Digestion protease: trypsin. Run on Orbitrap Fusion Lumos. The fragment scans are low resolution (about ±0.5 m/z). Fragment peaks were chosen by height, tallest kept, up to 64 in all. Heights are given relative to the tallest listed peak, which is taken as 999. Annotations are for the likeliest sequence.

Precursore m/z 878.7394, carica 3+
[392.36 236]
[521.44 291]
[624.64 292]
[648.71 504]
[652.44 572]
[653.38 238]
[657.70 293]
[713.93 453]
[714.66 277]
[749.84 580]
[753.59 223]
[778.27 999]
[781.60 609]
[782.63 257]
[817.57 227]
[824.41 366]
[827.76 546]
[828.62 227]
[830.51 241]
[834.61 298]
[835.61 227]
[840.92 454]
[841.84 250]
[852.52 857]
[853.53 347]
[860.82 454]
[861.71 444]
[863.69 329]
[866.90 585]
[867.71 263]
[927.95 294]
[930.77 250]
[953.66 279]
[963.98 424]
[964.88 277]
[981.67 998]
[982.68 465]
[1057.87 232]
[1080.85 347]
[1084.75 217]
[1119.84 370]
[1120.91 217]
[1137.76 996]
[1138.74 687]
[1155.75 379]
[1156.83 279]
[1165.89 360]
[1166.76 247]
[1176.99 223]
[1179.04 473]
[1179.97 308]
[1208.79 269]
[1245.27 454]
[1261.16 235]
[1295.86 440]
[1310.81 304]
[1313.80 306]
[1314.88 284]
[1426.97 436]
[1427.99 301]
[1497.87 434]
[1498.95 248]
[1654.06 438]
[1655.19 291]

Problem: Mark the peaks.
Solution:
ion	m/z
y4	392.36
y5	521.44
b5	624.64
b12-H2O 2+	648.71
y6	652.44
y6 isotope	653.38
b12 2+	657.70
b13 2+	713.93
b14 2+	749.84
b6	753.59
b15 2+	778.27
y7	781.60
y7 isotope	782.63
b16 2+	827.76
y8-H2O	834.61
y8	852.52
y8 isotope	853.53
b8	953.66
y9	981.67
y9 isotope	982.68
b20 2+	1057.87
y10	1080.85
b9	1084.75
y11	1137.76
y11 isotope	1138.74
b10	1155.75
b10 isotope	1156.83
b22 2+	1165.89
y12	1208.79
b12	1313.80
b12 isotope	1314.88
b13	1426.97
b13 isotope	1427.99
b14	1497.87
b14 isotope	1498.95
b16	1654.06
b16 isotope	1655.19

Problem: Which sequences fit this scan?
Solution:
1. FLSEFEAEMASALAGVEAEMESGTK (0.99)

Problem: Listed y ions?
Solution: y4, y5, y6, y7, y8, y9, y10, y11 and y12.